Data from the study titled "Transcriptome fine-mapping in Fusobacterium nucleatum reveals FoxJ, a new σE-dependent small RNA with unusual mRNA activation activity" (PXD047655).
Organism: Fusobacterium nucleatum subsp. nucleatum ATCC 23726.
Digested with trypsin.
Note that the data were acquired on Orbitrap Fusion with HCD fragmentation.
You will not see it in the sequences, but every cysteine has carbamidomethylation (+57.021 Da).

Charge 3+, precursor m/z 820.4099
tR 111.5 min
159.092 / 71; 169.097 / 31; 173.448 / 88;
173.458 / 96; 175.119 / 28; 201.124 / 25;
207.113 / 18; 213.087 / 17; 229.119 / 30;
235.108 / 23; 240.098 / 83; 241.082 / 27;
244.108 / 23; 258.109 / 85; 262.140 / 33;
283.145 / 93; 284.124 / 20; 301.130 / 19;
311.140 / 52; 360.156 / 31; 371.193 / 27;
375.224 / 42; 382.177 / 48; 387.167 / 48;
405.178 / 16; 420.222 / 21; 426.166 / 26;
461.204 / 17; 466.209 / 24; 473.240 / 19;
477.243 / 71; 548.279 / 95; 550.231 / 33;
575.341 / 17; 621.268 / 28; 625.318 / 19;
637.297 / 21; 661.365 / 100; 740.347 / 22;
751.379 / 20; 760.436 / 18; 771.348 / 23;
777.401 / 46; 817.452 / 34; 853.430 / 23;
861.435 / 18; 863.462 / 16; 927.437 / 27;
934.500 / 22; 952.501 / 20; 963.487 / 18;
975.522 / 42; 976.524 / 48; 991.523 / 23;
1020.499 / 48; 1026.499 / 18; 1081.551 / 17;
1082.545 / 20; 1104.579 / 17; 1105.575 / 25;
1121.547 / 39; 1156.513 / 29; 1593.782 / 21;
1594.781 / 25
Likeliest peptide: EQFYAVKPDFLTGWDSTVLDK (very high)
PTMs: none
Monoisotopic mass: 2458.2056 Da
Explained intensity: 36%
Bonds covered: 11 of 20
Protein: Periplasmic binding protein (hmuT2, D5REC5)
Species: Fusobacterium nucleatum
Stretches of unproven order: E1-Q2, Y4-V6, D9-L11, G13-W14, D15-S16, T17-V18, D20-K21
Peak annotations: imm. W 159.092 | b2-H2O 240.098 | b2-NH3 241.082 | b2 258.109 | y2 262.140 | int(PDF) 360.156 | y3 375.224 | int(FYA) 382.177 | b3-H2O 387.167 | b3 405.178 | int(PDFL) 473.240 | b4-H2O 550.231 | y5 575.341 | b5-H2O 621.268 | y7 777.401 | y15++ 861.435 | b8 963.487 | y9 1020.499 | y10 1121.547 | y14 1593.782 | y14 iso1 1594.781